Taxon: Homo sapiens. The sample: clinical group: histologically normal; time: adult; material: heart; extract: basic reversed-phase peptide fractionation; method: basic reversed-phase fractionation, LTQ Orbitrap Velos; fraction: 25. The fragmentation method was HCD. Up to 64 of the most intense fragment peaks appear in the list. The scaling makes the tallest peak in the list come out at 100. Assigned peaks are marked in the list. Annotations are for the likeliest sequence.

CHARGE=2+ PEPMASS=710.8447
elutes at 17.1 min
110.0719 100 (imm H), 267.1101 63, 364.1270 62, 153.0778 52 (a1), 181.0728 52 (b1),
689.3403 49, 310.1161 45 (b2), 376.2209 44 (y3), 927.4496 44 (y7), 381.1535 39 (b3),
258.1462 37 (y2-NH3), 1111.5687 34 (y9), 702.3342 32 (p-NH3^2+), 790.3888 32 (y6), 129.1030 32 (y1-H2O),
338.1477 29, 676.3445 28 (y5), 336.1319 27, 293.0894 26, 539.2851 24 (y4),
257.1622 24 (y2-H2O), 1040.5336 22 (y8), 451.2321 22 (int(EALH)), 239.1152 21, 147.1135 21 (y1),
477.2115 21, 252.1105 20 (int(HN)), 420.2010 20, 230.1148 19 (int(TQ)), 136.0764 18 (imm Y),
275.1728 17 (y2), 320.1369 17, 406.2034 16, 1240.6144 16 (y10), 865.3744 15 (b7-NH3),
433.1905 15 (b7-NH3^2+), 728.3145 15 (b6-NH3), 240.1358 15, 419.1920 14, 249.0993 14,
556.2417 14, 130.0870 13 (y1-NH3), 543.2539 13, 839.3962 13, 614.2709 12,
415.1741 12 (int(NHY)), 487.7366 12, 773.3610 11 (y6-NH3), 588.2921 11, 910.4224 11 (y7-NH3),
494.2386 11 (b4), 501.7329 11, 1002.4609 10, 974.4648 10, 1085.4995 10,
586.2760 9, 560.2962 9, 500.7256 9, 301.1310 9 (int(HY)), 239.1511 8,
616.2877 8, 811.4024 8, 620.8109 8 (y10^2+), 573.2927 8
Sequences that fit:
1) (carb)-HEALHNHYTQK - secure, 99%
Modified residues: carbamylation on the N-terminus
Theoretical neutral mass: 1419.6644 Da
Precursor error: +7.4 ppm
Cleavages seen: 10 of 10
Precursor neutral mass: 1419.675 Da
Residues the ladder does not order: none